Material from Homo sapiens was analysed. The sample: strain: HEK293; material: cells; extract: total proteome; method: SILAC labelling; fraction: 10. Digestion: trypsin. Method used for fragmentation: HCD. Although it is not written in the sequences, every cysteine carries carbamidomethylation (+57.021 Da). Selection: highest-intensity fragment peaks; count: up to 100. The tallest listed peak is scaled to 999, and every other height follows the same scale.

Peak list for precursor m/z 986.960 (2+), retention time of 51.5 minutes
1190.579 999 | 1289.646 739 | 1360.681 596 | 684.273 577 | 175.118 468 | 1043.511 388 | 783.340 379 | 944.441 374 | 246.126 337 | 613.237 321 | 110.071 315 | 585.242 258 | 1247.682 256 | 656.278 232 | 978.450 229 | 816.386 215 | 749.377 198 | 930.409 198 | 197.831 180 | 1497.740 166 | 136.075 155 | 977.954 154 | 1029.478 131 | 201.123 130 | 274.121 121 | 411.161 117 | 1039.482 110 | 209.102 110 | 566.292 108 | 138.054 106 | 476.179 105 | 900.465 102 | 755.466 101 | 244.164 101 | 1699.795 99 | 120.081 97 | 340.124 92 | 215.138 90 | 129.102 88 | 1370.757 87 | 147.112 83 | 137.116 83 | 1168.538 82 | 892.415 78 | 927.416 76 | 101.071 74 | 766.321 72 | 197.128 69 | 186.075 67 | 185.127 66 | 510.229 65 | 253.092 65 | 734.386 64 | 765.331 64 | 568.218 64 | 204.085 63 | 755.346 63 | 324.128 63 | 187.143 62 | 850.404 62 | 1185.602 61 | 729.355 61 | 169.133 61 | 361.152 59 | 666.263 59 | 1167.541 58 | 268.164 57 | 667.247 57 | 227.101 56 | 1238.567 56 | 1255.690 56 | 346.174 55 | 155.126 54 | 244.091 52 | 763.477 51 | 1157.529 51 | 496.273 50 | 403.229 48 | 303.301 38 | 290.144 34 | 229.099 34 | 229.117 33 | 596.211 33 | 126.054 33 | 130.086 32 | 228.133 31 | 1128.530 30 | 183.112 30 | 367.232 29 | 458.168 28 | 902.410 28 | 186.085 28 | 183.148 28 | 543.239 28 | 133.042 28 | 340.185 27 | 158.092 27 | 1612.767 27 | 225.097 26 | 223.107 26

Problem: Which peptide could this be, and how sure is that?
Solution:
1. CLSDHAVFVQSYYLDR, secure

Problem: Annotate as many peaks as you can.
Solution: 101.071 imm. Q, 110.071 imm. H, 120.081 imm. F, 133.042 a1+, 136.075 imm. Y, 158.092 y1-NH3+, 175.118 y1+, 183.112 LS-H2O internal, 201.123 LS internal, 209.102 HA internal, 225.097 DH-CO internal, 228.133 VQ internal, 229.117 LD internal, 246.126 a2+, 253.092 DH internal, 274.121 b2+, 290.144 y2+, 324.128 DHA internal, 340.124 SDH internal, 361.152 b3+, 403.229 y3+, 411.161 SDHA internal, 458.168 b4-H2O+, 476.179 b4+, 566.292 y4+, 585.242 a5+, 613.237 b5+, 656.278 a6+, 666.263 b6-H2O+, 684.273 b6+, 729.355 y5+, 749.377 y12++, 755.346 a7+, 765.331 b7-H2O+, 783.340 b7+, 816.386 y6+, 850.404 y14++, 902.410 a8+, 927.416 y7-NH3+, 930.409 b8+, 944.441 y7+, 977.954 precursor-H2O++, 978.450 precursor-NH3++, 1029.478 b9+, 1043.511 y8+, 1157.529 b10+, 1190.579 y9+, 1289.646 y10+, 1360.681 y11+, 1497.740 y12+, 1612.767 y13+, 1699.795 y14+

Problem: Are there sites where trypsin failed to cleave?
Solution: It has none.

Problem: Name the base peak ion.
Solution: That's y9+ at m/z 1190.579, in other words the last 9 residues (FVQSYYLDR), charge 1+.

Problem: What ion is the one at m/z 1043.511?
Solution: That's y8+ at m/z 1043.511, in other words the last 8 residues (VQSYYLDR), charge 1+.